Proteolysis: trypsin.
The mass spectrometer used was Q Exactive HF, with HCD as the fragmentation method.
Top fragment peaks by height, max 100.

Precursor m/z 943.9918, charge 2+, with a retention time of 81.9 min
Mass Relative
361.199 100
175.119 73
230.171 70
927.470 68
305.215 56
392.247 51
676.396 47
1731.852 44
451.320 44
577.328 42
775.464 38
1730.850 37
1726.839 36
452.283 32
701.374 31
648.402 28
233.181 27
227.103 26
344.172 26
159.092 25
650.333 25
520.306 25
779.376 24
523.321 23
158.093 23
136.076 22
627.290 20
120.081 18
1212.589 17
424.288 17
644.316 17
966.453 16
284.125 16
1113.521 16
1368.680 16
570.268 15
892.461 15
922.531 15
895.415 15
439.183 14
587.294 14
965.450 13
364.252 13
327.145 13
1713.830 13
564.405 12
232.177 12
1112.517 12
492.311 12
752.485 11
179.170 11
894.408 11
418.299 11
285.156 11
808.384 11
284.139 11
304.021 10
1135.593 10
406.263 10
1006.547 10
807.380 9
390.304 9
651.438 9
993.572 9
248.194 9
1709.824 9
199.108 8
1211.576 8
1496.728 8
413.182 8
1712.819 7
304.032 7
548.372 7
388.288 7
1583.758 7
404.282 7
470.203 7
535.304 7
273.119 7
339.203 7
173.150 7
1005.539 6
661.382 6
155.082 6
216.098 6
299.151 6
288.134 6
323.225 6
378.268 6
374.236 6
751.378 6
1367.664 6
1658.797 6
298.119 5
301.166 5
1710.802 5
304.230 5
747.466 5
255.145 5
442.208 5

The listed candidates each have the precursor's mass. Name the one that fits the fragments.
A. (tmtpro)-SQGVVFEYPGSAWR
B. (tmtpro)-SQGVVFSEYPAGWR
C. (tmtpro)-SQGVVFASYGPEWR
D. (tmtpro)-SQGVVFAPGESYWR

Best fit: C
Match counts for b and y ions: 12 for A, 12 for B, 17 for C and 14 for D.

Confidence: 0.99
Peak annotations:
- F immonium, 120.081
- Y immonium, 136.076
- y1-NH3, 158.093
- W immonium, 159.092
- y1, 175.119
- internal GPE, 284.125
- internal QGV, 285.156
- tag ion, 305.215
- y2-NH3, 344.172
- y2, 361.199
- a1, 364.252
- b1, 392.247
- internal PEW, 413.182
- internal GPEW, 470.203
- a2, 492.311
- b2, 520.306
- y4-NH3, 570.268
- b3, 577.328
- y4, 587.294
- y5-NH3, 627.290
- y5, 644.316
- a4, 648.402
- b4, 676.396
- a5, 747.466
- b5, 775.464
- y6, 807.380
- y7, 894.408
- b6, 922.531
- y8, 965.450
- b7, 993.572
- y9, 1112.517
- y9 13C, 1113.521
- y10, 1211.576
- y12, 1367.664
Further peaks fit a co-eluting peptide: (tmtpro)-TEDELLETSLK(tmtpro) [z=2] - y1 451.320, b2 535.304, y2 564.405, b3 650.333, y3 651.438, y4 752.485, b4 779.376, b5 892.461, b6 1005.539